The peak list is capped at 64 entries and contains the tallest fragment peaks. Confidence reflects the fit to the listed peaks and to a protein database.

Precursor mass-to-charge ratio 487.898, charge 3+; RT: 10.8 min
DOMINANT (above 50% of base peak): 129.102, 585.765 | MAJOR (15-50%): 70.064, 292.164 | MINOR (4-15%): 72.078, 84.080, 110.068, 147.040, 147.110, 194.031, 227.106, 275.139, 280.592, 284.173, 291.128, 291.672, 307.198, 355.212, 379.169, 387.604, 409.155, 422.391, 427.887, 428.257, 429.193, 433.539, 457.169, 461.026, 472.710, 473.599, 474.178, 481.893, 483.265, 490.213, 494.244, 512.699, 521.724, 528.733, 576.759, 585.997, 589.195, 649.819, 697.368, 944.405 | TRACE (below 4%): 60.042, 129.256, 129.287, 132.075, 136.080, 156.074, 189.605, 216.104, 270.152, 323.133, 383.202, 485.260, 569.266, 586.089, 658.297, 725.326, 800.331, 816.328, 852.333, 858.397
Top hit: YKPESC(cam)DVQAHK [0.99]
Modified residues: carbamidomethylation on C6
Molecular formula: C62H96N18O21S
Monoisotopic mass: 1460.6718 Da
Explained intensity: 62%
Precursor neutral mass: 1460.672 Da
Order taken from the database: P3-E4
Peak labels:
70.064,imm(P)
72.078,imm(V)
84.080,imm(K-NH3)
129.102,y1-H2O
147.110,y1
275.139,b2-NH3
284.173,y2
291.672,y5++
292.164,b2
355.212,y3
429.193,y7++
472.710,y8++
481.893,precursor-H2O+++
483.265,y4
490.213,b8++
528.733,y9-NH3++
576.759,y10-H2O++
585.765,y10++
589.195,int PESC(cam)D
649.819,y11++
658.297,b11++
697.368,y6

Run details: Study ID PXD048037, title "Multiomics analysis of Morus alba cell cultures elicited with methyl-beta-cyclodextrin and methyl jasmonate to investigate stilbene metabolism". Derived from Morus alba. Recorded for this sample: material: suspension culture cells; extract: total protein, phenol extraction, tryptic digest. Enzyme: trypsin. Acquisition: CID on 6550 iFunnel Q-TOF LC/MS.